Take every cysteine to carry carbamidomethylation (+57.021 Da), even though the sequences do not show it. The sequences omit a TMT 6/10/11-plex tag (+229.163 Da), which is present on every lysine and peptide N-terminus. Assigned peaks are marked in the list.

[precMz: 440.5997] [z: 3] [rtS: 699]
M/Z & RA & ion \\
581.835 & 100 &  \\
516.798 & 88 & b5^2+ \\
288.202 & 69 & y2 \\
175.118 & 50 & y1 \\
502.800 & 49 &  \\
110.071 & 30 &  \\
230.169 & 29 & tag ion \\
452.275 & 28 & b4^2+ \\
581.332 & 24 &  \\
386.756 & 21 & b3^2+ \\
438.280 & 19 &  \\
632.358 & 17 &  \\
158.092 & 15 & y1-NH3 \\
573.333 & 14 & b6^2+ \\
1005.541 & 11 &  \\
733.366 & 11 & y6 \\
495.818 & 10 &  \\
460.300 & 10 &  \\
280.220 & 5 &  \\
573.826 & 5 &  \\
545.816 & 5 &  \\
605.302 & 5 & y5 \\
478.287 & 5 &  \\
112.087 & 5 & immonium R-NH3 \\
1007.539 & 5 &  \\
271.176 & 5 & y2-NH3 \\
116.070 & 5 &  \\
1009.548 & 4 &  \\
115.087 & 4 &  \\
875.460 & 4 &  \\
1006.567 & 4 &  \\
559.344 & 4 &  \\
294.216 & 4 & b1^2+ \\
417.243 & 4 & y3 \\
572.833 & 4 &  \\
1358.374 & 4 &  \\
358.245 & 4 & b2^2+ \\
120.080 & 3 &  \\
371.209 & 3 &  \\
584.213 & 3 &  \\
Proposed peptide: KQGMELR (high, 99%)
PTMs: only the fixed ones
Molecular formula: C51[13C]8H104N14[15N]2O15S
Error: -1.8 ppm
Backbone bonds with an ion: 6 of 6

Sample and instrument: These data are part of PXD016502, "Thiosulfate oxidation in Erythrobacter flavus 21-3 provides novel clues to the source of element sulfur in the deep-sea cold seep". Derived from Qipengyuania flava. Recorded for this sample: strain: 21-3; genome: CP032228; material: cells; genotype: wild type; medium: 2216E marine broth in artificial seawater. The peptides result from digestion with trypsin. Acquired on Q Exactive Plus with HCD.